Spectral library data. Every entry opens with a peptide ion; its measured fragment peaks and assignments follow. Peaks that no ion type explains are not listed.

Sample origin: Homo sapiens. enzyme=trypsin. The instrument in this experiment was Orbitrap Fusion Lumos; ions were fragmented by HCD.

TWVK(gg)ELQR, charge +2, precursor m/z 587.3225
(175.119,0.172) <y1>;(260.140,0.519) <a2>;(288.134,0.666) <b2>;(443.757,0.229) <y6++>;(545.307,0.234) <y4>;(787.442,0.692) <y5>;(886.512,1.000) <y6>
Confidence: 98%